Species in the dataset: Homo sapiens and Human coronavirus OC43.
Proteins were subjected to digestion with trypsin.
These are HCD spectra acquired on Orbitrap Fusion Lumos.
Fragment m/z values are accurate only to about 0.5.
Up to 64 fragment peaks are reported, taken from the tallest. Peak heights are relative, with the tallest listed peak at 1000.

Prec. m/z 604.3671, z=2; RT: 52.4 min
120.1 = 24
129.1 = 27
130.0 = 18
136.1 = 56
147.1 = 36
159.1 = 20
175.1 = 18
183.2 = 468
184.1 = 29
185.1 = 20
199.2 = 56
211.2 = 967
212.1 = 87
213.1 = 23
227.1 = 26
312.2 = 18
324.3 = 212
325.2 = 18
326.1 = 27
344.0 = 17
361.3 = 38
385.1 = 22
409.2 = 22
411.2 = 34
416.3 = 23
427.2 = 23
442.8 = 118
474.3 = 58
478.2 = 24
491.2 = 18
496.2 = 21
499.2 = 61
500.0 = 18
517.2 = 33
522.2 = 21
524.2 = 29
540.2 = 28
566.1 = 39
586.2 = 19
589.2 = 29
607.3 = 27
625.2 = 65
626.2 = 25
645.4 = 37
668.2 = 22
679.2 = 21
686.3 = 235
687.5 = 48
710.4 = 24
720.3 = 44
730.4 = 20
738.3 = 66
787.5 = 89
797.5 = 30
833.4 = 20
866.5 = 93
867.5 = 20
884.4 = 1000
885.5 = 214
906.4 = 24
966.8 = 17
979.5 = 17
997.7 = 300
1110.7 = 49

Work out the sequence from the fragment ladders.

Precursor m/z 604.3671 at 2+ works out to 1206.720 Da neutral mass.

Series: y; read from: C-terminus; start: water plus a proton (19.018):
y1 147.1: +128.1 = K/Q
y3 361.3: +214.2 = possibly D + V, or L/I + T
y4 474.3: +113.0 = L/I
y6 686.3: +212.0 = possibly D + P, or L/I + V
y7 787.5: +101.2 = T
y8 884.4: +96.9 = P
y9 997.7: +113.3 = L/I
y10 1110.7: +113.0 = L/I
Last y -> MH+ (whole peptide): 97.0 = P

Here is the b series, read from the N-terminus and starting from a proton (1.007):
b2 211.2: +210.2 = possibly L/I + P
b3 324.3: +113.1 = L/I
b5 522.2: +197.9 = possibly P + T, or V + V

Result: PLLPT(212.0 Da)L(214.2 Da)(K/Q), incomplete where a mass is shown. I and L are not distinguished.

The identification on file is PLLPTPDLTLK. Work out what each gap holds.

Gap 212.0 -> PD (212.080)
Gap 214.2 -> TL (214.132)
Whole peptide: calculated 1206.722 Da, measured 1206.720.

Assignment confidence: 99%
Marked peaks:
147.1,y1+
361.3,y3+
474.3,y4+
686.3,y6+
787.5,y7+
884.4,y8+
442.8,y8++
997.7,y9+
1110.7,y10+
211.2,b2+
324.3,b3+
522.2,b5+
129.1,y1-H2O+
866.5,y8-H2O+
183.2,a2+
687.5,y6+ isotope
885.5,y8+ isotope